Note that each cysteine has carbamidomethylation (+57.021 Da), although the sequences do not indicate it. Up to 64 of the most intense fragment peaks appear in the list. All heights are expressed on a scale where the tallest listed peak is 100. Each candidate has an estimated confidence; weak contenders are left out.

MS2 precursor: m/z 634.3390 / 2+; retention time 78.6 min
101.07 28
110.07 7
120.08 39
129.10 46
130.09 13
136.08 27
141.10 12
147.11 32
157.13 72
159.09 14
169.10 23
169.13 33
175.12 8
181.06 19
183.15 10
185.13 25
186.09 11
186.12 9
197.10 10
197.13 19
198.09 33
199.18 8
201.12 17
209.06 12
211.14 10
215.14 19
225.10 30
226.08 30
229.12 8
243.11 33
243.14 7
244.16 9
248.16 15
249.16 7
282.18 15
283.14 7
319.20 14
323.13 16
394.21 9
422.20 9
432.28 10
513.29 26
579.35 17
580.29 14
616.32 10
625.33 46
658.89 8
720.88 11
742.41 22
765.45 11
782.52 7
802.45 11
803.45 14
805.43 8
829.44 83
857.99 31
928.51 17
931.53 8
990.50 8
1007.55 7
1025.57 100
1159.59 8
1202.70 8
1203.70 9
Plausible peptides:
- QNPVSYFLATK [very strong, 99%]
Elemental formula: C59H90N14O17; Theoretical neutral mass: 1266.6608 Da; Precursor mass error: +2.1 ppm; Bond coverage: 9 of 10; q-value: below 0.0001; Measured neutral mass: 1266.663 Da
Assignments:
1025.57,y9
829.44,y7
157.13,internal LA-CO
129.10,y1-H2O
625.33,parent-H2O^2+
120.08,imm F
243.11,b2
169.13,internal PV-CO
147.11,y1
225.10,b2-H2O
226.08,b2-NH3
101.07,a1
136.08,imm Y
513.29,y9^2+
185.13,internal LA
742.41,y6
197.13,internal PV
579.35,y5
928.51,y8
323.13,b3-NH3
248.16,y2
319.20,y3
130.09,y1-NH3
432.28,y4
422.20,b4-NH3
1007.55,y9-H2O

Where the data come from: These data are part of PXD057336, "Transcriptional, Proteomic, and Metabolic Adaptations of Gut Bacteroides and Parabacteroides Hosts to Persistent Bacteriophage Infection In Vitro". The proteins had been digested by trypsin. MS/MS on Orbitrap Exploris 480, fragmentation by HCD.